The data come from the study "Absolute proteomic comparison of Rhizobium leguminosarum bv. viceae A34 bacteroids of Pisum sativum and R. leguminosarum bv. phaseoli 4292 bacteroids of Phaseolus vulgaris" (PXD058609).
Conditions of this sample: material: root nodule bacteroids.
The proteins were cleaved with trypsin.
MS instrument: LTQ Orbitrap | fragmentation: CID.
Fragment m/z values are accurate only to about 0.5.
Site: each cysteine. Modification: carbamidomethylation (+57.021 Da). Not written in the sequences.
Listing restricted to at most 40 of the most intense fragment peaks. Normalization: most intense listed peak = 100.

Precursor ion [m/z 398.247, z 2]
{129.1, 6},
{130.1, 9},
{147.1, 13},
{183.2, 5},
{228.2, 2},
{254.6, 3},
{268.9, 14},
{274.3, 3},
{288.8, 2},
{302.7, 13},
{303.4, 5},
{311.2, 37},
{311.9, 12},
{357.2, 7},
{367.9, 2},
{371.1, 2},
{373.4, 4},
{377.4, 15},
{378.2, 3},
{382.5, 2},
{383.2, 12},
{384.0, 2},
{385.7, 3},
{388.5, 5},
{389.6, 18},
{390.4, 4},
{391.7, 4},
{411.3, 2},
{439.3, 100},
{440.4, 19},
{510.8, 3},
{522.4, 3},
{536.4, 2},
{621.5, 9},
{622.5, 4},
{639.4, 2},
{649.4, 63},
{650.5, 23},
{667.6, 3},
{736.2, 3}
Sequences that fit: {"RAPNPIK": "probable"}
Monoisotopic mass: 794.4763 Da | Intensity explained: 63% | Bonds covered: 5 of 6 | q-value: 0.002 | Measured neutral mass: 794.479 Da | Order not fixed by the main ion series: P3-N4
Interpreted peaks:
130.1: y1-NH3
147.1: y1
228.2: b2
268.9: b5^2
357.2: y3
389.6: p-H2O^2
411.3: a4
439.3: b4
440.4: b4 iso1
536.4: b5
621.5: a6 or y6-H2O
639.4: y6
649.4: b6
650.5: b6 iso1